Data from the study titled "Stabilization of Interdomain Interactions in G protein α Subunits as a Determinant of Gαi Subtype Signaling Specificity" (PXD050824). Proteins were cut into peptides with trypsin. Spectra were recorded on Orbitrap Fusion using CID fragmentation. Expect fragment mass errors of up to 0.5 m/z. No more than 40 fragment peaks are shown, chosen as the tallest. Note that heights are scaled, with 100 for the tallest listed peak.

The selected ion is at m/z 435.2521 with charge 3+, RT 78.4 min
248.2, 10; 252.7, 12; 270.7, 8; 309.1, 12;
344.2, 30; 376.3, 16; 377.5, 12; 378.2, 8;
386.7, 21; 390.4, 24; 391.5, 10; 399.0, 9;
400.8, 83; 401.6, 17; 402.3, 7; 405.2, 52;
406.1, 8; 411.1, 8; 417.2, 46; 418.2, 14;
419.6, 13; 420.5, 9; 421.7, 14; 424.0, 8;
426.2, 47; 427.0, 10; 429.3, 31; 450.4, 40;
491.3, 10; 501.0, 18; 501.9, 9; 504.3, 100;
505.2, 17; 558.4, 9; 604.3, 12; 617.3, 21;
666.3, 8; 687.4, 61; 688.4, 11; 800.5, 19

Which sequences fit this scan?
(+229.16)-VTQEIVTER [99%]

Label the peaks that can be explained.
504.3 (y4) | 400.8 (b5++) | 687.4 (b4) | 405.2 (y3) | 450.4 (b6++) | 429.3 (precursor-H2O+++) | 344.2 (b4++) | 617.3 (y5) | 800.5 (b5) | 501.0 (b7++) | 505.2 (y4 13C) | 252.7 (y4++) | 309.1 (y5++) | 688.4 (b4 13C) | 558.4 (b3) | 406.1 (y3 13C) | 402.3 (a2)

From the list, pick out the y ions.
y3, y4 and y5.